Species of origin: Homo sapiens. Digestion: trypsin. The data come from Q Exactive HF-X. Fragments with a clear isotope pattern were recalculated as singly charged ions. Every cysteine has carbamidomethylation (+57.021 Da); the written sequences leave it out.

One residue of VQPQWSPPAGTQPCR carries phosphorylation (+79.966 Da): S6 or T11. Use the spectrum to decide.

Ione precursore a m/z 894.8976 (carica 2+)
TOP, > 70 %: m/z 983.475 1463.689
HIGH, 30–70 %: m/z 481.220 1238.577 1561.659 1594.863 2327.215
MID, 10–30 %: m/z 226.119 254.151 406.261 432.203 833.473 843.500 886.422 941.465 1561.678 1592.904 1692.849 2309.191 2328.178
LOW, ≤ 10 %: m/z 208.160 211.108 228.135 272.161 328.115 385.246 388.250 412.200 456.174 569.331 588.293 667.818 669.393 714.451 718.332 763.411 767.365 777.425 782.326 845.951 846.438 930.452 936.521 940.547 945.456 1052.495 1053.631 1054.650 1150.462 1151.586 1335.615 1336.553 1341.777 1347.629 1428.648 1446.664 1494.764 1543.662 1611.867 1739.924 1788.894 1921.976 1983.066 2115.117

The site is S6, and the peptide is written VQPQWS[Phospho]PPAGTQPCR. A modification at S6 accounts for y6 at 718.332, y8 at 886.422 and y9 at 983.475, whereas one at T11 does not.

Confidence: very strong, 99%
Peak annotations:
| m/z | ion |
|---|---|
| 211.108 | b2-17 |
| 226.119 | internal-QP |
| 228.135 | b2 |
| 412.200 | internal-PQW |
| 432.203 | y3 |
| 718.332 | y6 |
| 886.422 | y8 |
| 983.475 | y9 |
| 1052.495 | y10-98 |
| 1238.577 | y11-98 |
| 1336.553 | y11 |
| 1463.689 | y13-98 |
| 1543.662 | y13-18 |
| 1561.659 | y13 |